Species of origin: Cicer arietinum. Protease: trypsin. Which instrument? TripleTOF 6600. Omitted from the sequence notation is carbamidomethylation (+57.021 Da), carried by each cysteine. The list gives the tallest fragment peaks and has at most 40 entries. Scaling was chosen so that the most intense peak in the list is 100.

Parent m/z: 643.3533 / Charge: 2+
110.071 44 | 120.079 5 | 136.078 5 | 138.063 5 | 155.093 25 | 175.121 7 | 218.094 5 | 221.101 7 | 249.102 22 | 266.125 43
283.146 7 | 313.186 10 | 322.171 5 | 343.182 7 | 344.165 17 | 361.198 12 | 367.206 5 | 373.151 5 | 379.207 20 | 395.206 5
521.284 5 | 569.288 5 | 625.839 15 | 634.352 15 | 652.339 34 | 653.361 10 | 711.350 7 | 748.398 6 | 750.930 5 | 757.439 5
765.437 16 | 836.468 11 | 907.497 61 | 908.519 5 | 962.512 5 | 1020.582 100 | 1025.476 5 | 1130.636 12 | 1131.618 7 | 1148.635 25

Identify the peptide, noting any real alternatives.
1. HQIAALGSLGYR	confident, 99%

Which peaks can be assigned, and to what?
* 110.071 = H immonium
* 136.078 = Y immonium
* 175.121 = y1
* 249.102 = b2-17
* 266.125 = b2
* 313.186 = internal QIA
* 361.198 = b3-18
* 379.207 = b3
* 395.206 = y3
* 521.284 = b5
* 634.352 = parent-18(2+)
* 652.339 = y6
* 748.398 = y7-17
* 765.437 = y7
* 836.468 = y8
* 907.497 = y9
* 1020.582 = y10
* 1130.636 = y11-18
* 1131.618 = y11-17
* 1148.635 = y11

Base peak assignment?
Peak m/z 1020.582 -> y10: the last 10 residues (IAALGSLGYR), charge 1+.

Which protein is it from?
soluble epoxide hydrolase (LOC105851828, A0A1S3E262), residues 71 to 82 (not unique: other genes encoding it, 2).

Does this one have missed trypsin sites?
Count: 0.